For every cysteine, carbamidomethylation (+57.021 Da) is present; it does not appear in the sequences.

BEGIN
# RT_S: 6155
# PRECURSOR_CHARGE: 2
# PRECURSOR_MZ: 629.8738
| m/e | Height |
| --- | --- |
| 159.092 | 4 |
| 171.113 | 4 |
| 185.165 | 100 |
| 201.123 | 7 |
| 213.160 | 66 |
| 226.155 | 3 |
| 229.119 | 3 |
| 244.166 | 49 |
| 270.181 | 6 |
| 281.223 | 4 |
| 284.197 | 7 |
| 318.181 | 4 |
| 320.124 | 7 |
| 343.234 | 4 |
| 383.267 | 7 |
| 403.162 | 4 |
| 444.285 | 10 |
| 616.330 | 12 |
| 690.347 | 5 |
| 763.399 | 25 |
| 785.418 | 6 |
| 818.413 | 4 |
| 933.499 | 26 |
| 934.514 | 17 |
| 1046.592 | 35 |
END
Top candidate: IVLGLFGDTVPK
Reliability: 0.99
Modifications: none
Calculated monoisotopic mass: 1257.7333 Da
Error: -0.2 ppm
Intensity explained: 89%
Bonds covered: 8 of 11
Neutral mass: 1257.733 Da
Annotation: y2+ 244.17 | y3+ 343.23 | y4+ 444.29 | y6+ 616.33 | y7+ 763.40 | y9+ 933.50 | y10+ 1046.59 | b2+ 213.16 | b4+ 383.27 | y2-H2O+ 226.16 | a2+ 185.17 | int LG 171.11 | int TV 201.12 | int VLG 270.18 | int LGL 284.20 | int GLF 318.18 | int FGD 320.12

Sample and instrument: Conditions of this sample: organism: Thalassiosira pseudonana; strain: CCMP1335; material: whole cells; treatment: cobalt added (no zinc); time: log phase; medium: EDTA-buffered trace metal seawater medium. Proteolysis was carried out with trypsin. Acquired on Q Exactive.